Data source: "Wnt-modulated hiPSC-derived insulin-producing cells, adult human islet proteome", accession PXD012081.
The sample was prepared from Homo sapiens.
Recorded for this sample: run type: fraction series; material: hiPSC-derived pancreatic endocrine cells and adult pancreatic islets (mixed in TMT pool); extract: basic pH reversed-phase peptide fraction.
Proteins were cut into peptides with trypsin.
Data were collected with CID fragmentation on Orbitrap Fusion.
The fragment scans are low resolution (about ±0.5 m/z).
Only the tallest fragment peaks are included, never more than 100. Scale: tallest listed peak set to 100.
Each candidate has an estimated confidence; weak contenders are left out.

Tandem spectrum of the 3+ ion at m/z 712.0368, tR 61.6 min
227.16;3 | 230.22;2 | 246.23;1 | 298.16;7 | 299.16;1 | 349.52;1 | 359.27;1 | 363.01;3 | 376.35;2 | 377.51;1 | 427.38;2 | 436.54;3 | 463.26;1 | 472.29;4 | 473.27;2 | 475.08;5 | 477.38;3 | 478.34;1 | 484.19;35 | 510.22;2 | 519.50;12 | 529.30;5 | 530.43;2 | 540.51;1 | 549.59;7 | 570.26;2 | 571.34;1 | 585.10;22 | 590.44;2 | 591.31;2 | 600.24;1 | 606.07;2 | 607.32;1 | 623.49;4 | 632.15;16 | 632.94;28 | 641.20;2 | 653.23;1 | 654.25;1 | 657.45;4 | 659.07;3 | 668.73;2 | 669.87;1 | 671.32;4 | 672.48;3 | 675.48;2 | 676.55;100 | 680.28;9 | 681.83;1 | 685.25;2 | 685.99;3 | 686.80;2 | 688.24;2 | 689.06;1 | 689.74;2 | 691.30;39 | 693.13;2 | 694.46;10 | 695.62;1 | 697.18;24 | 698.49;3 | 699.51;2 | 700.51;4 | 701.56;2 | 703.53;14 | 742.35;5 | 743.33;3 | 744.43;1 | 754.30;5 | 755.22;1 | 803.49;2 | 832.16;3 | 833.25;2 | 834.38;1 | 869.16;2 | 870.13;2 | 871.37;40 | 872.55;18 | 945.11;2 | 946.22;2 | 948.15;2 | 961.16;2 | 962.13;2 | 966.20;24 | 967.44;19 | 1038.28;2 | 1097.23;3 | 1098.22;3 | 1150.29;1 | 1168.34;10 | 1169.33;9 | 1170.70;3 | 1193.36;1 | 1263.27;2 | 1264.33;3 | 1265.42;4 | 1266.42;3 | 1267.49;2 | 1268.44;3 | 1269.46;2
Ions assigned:
y5 529.30
y8 +GPA 754.30
y10 +PD 966.20
y10^2+ 484.19
y11^2+ +A 519.50
y13^2+ +PE 632.15
b3 +[TMT6plex]-IQV 570.26
b4 +T 671.32
b5 +A 742.35
b6 +E 871.37
b9^2+ +PEA 585.10
b11^2+ +PD 691.30
y7-17 680.28
y7 or y14^2+ 697.18
y5 isotope 530.43
b4 isotope 672.48
b5 isotope 743.33
y8 isotope 755.22
b6 isotope 872.55
Peptide matches: {"[TMT6plex]-IQVTAEPEAPDGPAGPEAR": "almost certain, 99%"}
Modifications: a TMT 6/10/11-plex tag on the N-terminus
Theoretical neutral mass: 2133.0905 Da
Precursor mass error: -0.9 ppm
Intensity explained: 43%
Backbone bonds with an ion: 8 of 18
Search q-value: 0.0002
Taxon: Homo sapiens
Precursor neutral mass: 2133.089 Da
Residues whose order the peaks leave open: I1-V3, P7-E8, P10-D11, G12-A14, G15-R19